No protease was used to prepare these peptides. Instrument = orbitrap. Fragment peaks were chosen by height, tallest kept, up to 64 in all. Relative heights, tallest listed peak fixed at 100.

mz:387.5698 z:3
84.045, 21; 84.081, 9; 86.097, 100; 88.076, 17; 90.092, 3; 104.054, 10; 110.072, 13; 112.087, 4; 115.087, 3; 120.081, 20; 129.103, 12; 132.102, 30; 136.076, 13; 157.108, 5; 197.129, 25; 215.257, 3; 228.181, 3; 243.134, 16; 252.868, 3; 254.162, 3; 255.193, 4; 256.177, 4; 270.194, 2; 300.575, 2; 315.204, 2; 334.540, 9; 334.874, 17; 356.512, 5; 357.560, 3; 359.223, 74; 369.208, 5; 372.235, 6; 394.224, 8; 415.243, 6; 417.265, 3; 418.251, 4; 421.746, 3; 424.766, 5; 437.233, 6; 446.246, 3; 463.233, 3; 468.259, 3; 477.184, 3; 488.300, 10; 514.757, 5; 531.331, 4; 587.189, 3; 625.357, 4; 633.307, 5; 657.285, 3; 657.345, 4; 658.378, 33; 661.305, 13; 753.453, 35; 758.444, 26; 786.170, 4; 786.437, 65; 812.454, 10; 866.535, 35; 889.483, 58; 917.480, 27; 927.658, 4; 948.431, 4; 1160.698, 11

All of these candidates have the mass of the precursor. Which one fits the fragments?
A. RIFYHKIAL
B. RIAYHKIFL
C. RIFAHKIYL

Option: C; peptide: RIFAHKIYL. Matched b and y fragment ions: 3 for A, 2 for B and 7 for C.

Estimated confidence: 0.99
Interpreted peaks: y1 = 132.102; b2 = 270.194; b3 = 417.265; b4 = 488.300; b5 = 625.357; b6 = 753.453; b7 = 866.535; b7-H2O^2 = 424.766; p = 1160.698; imm(K-NH3) = 84.081; imm(L/I) = 86.097; imm(H) = 110.072; imm(R-NH3) = 112.087; imm(F) = 120.081; imm(Y) = 136.076